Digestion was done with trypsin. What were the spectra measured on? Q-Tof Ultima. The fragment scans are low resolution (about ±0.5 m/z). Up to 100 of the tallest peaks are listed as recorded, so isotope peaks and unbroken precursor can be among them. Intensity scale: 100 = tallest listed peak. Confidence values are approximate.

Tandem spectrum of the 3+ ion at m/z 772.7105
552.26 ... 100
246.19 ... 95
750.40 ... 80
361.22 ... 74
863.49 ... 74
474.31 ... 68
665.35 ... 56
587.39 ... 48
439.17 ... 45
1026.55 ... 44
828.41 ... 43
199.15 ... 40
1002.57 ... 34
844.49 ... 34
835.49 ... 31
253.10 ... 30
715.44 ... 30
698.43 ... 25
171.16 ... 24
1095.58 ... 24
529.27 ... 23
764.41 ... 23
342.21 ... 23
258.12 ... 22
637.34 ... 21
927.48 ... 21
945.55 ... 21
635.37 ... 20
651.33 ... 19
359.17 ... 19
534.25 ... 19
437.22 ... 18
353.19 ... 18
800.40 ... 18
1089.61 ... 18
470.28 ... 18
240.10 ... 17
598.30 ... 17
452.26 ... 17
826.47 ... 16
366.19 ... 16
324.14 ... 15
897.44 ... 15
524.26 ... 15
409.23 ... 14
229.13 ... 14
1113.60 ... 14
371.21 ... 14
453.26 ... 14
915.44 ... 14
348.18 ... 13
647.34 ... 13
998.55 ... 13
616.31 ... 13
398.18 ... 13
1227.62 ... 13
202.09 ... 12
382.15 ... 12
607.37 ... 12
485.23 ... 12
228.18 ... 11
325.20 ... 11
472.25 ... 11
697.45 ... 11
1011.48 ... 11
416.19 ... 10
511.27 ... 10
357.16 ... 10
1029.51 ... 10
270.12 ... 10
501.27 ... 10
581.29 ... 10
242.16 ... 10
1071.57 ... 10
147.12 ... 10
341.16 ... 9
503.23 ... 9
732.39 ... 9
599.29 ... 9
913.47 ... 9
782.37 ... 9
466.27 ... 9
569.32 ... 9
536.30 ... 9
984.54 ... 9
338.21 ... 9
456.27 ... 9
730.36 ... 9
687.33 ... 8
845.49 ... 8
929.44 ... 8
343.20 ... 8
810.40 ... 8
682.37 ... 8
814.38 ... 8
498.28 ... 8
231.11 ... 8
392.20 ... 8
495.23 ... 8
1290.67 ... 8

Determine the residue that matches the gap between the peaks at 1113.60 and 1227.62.
The two peaks differ by 114.02; this matches asparagine (N), residue mass 114.04.

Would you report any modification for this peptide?
No reportable modification.

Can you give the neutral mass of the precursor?
From (m/z − 1.00728) × 3 we get 2315.110 Da.

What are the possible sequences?
VVLGEHDLYSNSGTEQIIDVK (confidence 99%)

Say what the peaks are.
147.12: y1, 171.16: a2, 199.15: b2, 228.18: y2-H2O, 229.13: y2-NH3, 246.19: y2, 361.22: y3, 456.27: y4-H2O, 470.28: a5, 474.31: y4, 498.28: b5, 587.39: y5, 607.37: a6 or y16+++, 635.37: b6, 697.45: y6-H2O, 698.43: y6-NH3, 715.44: y6, 732.39: b7-H2O, 750.40: b7, 826.47: y7-H2O, 835.49: a8, 844.49: y7, 863.49: b8, 945.55: y8, 984.54: y9-H2O, 998.55: a9, 1002.57: y9, 1026.55: b9, 1089.61: y10, 1095.58: b10-H2O, 1113.60: b10, 1227.62: b11, 1290.67: y12

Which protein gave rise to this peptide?
pancreatic elastase (CELA1, A0A671UDT7), residues 86 to 106.

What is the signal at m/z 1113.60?
The peak at m/z 1113.60 comes from b10, that is, the first 10 residues (VVLGEHDLYS), charge 1+.

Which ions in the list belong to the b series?
b2, b5, b6, b7, b8, b9, b10 and b11.